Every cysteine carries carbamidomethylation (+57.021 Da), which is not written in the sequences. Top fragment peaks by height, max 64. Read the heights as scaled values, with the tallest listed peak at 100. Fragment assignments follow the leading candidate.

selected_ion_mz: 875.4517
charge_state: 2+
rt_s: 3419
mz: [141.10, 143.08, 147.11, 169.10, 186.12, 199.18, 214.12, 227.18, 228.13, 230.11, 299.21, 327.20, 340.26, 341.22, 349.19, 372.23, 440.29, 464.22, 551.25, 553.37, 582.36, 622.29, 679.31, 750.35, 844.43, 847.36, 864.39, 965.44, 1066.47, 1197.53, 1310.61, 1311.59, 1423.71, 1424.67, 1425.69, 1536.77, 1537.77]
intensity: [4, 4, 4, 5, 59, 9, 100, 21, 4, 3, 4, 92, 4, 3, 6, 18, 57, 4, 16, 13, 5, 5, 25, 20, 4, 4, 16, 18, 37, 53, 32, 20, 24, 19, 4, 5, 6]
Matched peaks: 147.11 = y1+ +K | 349.19 = y3+ +MA | 464.22 = y4+ +D | 551.25 = y5+ +S | 622.29 = y6+ +A | 679.31 = y7+ +G | 750.35 = y8+ +A | 864.39 = y9+ +N | 965.44 = y10+ +T | 1066.47 = y11+ +T | 1197.53 = y12+ +M | 1310.61 = y13+ +I | 1536.77 = y15+ +IL | 214.12 = b2+ +NV | 327.20 = b3+ +I | 440.29 = b4+ +L | 553.37 = b5+ +I | 847.36 = y9-NH3+ | 186.12 = a2+ | 299.21 = a3+ | 199.18 = IL-CO internal | 227.18 = IL internal | 340.26 = ILI internal | 1537.77 = y15+ isotope
Rank 1: NVILIMTTNAGASDMAK
Reliability: high, 99%
Precursor mass error: +5.0 ppm
Intensity explained: 84%
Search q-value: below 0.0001
Source protein: ClpA, ATP-dependent Clp protease, ATP-binding subunit ClpA (clpA, Q57CX0)
Location: 610-626
Taxon: Brucella abortus
Observed mass: 1748.889 Da
Order not fixed by the main ion series: N1-V2, M15-A16

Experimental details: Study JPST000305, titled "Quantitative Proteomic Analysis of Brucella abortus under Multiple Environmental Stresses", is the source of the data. This one is from Brucella abortus. Recorded for this sample: strain: 104-M; material: cells. Digested with trypsin. Instrument | Q Exactive.